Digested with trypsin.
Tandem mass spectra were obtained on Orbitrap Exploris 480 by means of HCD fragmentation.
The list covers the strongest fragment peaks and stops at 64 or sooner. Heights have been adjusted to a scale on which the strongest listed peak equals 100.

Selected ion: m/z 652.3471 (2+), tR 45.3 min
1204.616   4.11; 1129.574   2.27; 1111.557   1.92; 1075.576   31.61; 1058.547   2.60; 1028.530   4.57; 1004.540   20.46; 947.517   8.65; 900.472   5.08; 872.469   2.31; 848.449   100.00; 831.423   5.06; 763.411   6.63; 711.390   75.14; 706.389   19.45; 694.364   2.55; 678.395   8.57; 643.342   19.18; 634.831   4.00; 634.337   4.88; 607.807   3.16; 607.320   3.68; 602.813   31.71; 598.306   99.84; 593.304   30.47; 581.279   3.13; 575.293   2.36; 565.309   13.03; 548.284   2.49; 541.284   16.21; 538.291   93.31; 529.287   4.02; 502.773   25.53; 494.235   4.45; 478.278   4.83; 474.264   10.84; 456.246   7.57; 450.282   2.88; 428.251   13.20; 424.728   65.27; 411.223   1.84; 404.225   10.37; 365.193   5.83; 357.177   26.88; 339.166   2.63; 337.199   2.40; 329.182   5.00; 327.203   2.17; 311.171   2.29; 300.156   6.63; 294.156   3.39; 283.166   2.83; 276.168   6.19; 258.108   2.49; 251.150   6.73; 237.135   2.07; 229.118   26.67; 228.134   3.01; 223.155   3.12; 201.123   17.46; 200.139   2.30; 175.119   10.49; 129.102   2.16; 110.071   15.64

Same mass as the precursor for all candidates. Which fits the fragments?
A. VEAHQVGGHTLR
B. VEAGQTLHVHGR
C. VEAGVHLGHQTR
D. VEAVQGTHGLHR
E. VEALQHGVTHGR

Select C (VEAGVHLGHQTR). The counts of b and y ions that match are 10 for A, 13 for B, 26 for C, 10 for D and 11 for E.

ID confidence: very strong
Fragment assignments:
y7+	848.449
y5+	598.306
y10++	538.291
y6+	711.390
y7++	424.728
y11++	602.813
y10+	1075.576
b6+	593.304
b4+	357.177
b2+	229.118
y9++	502.773
y9+	1004.540
b7+	706.389
parent-H2O++	643.342
a2+	201.123
y4+	541.284
imm H	110.071
a5+	428.251
a6+	565.309
y8++	474.264
y1+	175.119
y3+	404.225
y8+	947.517
a7+	678.395
b5+	456.246
internal HL	251.150
b8+	763.411
b3+	300.156
y2+	276.168
internal AGVH	365.193
b9+	900.472
y7-NH3+	831.423
a4+	329.182
b10+	1028.530
y11+	1204.616
y10-H2O++	529.287
internal GVH	294.156
y5-NH3+	581.279
internal HL-CO	223.155
internal AGV	228.134
b4-H2O+	339.166
y10-NH3+	1058.547
y6-NH3+	694.364
internal EAG	258.108
b6-H2O+	575.293
a9+	872.469
b11+	1129.574
internal VH	237.135
b11-H2O+	1111.557